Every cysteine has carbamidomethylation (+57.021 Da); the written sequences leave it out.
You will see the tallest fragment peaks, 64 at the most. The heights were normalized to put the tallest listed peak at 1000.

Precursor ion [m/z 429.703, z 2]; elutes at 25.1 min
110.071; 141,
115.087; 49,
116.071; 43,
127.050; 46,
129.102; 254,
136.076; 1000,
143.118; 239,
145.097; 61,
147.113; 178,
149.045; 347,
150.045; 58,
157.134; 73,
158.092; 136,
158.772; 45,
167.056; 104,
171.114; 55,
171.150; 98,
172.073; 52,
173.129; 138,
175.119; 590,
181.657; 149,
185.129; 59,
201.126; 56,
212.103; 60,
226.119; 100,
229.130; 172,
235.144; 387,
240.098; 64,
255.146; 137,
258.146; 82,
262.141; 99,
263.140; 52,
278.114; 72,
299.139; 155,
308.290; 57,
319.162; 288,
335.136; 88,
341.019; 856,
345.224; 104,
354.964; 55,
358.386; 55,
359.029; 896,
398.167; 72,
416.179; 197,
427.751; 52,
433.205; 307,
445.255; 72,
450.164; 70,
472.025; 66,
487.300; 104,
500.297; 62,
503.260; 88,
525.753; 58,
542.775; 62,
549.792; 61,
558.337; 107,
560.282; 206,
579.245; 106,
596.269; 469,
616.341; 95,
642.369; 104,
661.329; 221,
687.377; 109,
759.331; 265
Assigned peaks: 147.113 y1 +K; 262.141 y2 +D; 319.162 y3 +G; 433.205 y4 +N; 596.269 y5 +Y; 759.331 y6 +Y; 263.140 b2 +VY; 129.102 y1-H2O; 416.179 y4-NH3; 235.144 a2; 335.136 internal-YNG; 450.164 internal-YNGD; 136.076 Y immonium
First choice: VYYNGDK
ID confidence: 0.99
Modifications: none; Molecular formula: C39H55N9O13; Bonds covered: 6 of 6; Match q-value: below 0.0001; Protein: Transcription elongation factor GreA (greA, P9WMT9); Protein positions: 94-100; Organism: Mycobacterium tuberculosis; Precursor neutral mass: 857.391 Da; Order not shown by the fragments: none

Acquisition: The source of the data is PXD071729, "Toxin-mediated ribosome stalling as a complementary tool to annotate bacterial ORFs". Organism: Mycobacterium tuberculosis H37Rv. The peptides result from digestion with trypsin. The instrument used was Orbitrap Eclipse.